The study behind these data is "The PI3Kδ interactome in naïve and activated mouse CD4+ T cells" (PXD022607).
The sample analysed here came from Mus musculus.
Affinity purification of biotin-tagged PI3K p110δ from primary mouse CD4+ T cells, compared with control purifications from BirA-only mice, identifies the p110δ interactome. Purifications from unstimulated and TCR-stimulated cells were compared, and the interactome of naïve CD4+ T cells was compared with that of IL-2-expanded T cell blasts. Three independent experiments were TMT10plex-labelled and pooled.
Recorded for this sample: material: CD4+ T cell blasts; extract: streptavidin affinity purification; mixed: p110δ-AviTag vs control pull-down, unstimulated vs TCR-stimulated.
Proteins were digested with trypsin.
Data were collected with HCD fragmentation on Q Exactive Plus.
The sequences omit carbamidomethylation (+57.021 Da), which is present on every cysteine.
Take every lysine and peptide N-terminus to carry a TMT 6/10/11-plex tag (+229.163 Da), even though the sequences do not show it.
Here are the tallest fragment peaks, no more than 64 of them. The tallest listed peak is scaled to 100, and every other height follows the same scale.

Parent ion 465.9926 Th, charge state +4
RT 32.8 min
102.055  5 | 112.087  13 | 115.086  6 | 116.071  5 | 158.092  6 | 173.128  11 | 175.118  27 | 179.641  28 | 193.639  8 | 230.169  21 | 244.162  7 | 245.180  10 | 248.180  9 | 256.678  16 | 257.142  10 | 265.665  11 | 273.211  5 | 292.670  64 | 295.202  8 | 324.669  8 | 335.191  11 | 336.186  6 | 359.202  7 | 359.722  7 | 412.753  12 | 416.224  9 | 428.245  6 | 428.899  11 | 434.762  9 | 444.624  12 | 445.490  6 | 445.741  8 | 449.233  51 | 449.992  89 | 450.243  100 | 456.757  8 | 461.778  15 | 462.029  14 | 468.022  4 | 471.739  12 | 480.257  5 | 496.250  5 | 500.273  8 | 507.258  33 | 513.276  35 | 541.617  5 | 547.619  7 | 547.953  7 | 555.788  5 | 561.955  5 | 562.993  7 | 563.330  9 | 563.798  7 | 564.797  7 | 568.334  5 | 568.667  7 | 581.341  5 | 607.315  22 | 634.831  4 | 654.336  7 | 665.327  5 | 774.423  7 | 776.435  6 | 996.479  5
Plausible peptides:
  RM(+15.99)DSIAGSERPGPSR (0.99)
PTMs: oxidation on M2
Chemical formula: C72[13C]4H130N25[15N]O26S
Source protein: 17S U2 SnRNP complex component HTATSF1 (Htatsf1, Q8BGC0)
Protein's organism: Mus musculus
Observed mass: 1859.941 Da
Annotated peaks: 102.055 is imm. E, 112.087 is imm. R-NH3, 158.092 is y1-NH3, 175.118 is y1, 193.639 is b1++, 230.169 is cleaved tag, 257.142 is y5++, 324.669 is b3++, 335.191 is y6++, 359.202 is y3, 416.224 is y4, 449.992 is precursor-CH4SO++++, 450.243 is precursor-CH4SO++++ 13C, 471.739 is y9++, 496.250 is y5-NH3, 507.258 is y10++, 513.276 is y5, 563.798 is y11++, 607.315 is y12++, 996.479 is y10-NH3